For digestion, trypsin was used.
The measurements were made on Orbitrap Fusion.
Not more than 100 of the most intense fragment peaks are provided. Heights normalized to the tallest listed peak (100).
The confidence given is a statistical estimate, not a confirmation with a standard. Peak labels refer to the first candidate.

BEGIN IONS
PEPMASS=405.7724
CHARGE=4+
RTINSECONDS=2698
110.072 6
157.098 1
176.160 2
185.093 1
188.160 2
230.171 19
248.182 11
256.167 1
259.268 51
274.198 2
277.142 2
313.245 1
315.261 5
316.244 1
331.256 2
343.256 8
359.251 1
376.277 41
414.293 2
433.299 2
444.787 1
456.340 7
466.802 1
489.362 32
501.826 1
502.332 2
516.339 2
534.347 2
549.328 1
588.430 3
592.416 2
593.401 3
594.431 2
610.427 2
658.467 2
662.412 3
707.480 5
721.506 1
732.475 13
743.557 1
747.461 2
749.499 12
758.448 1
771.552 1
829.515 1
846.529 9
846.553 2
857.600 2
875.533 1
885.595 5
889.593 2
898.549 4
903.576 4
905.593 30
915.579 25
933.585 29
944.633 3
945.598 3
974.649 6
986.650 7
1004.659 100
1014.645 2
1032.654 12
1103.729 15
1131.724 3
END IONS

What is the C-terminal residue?
Lysine, K.

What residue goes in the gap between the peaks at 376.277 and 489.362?
They sit 113.085 apart, and that matches leucine or isoleucine (L/I) (residue mass 113.084).

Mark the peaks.
y1 (376.277), y2 (489.362), y3 (588.430), b1 (343.256), b2 (456.340), b3 (593.401), b4 (749.499), b5 (846.553), b6 (933.585), b7 (1032.654), b8 (1131.724), y1-NH3 (359.251), b4-NH3 (732.475), b6-H2O (915.579), b7-H2O (1014.645), a1 (315.261), a4 (721.506), a6 (905.593), a7 (1004.659), a8 (1103.729), imm H (110.072), whole tag (230.171)

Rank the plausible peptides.
[TMT6plex]-IIHRPSVVLK[TMT6plex], 99%